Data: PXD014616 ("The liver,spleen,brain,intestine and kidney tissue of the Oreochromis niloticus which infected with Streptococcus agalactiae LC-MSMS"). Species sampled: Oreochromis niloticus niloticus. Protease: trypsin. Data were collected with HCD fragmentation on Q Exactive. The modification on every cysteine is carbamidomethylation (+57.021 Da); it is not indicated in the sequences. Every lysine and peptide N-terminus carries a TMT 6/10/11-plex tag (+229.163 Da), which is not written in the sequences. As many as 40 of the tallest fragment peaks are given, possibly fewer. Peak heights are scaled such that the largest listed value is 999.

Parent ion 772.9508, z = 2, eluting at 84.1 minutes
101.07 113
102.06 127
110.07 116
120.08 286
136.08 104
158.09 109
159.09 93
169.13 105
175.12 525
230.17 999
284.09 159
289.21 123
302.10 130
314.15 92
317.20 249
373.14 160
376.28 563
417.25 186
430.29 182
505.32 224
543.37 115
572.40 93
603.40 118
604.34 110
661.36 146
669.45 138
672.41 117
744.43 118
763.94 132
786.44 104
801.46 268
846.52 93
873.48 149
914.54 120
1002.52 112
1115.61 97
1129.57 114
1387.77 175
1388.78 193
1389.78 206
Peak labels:
y1: 175.12
y6: 744.43
y7: 873.48
y8: 1002.52
y9: 1115.61
b1: 317.20
b2: 430.29
b3: 543.37
b4: 672.41
b5: 801.46
b6: 914.54
y1-NH3: 158.09
a1: 289.21
p-H2O^2: 763.94
imm Q: 101.07
imm E: 102.06
whole tag: 230.17
Putative peptide: SLLEEIQQSLR (65%); SILEEIQQSLR (30%)
Measured neutral mass: 1543.887 Da